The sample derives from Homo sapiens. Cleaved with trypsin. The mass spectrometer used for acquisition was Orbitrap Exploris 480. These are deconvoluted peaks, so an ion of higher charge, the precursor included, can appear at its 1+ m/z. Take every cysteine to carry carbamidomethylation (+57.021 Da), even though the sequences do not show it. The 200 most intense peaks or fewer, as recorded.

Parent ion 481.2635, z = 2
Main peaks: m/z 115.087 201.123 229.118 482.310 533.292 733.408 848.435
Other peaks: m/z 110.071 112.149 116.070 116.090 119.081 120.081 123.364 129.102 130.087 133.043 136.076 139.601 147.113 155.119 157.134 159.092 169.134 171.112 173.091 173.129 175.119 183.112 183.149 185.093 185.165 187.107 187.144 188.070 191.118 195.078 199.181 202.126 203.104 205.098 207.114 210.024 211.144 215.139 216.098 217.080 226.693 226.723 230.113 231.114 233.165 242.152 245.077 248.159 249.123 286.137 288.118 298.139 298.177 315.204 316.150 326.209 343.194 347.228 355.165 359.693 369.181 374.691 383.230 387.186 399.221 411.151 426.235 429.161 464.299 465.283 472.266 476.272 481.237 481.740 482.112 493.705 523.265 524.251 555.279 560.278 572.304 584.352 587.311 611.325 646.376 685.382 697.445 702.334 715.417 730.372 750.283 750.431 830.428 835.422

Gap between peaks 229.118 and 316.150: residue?
The gap is 87.032, which matches serine (S), residue mass 87.032.

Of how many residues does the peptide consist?
Residues: 9.

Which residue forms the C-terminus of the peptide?
Lysine, written K.

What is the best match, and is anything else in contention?
#1 LDSIGEVTK (high, 99%)

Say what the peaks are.
733.408: y7+; 848.435: y8+; 533.292: y5+; 201.123: a2+; 229.118: b2+; 129.102: y1-H2O+; 646.376: y6+; 248.159: y2+; 830.428: y8-H2O+; 298.139: b3-H2O+; 316.150: b3+; 147.113: y1+; 347.228: y3+; 387.186: int SIGE; 130.087: y1-NH3+; 476.272: y4+; 202.126: a2+ isotope; 286.137: int GEV; 399.221: int IGEV

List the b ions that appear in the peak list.
b2 and b3.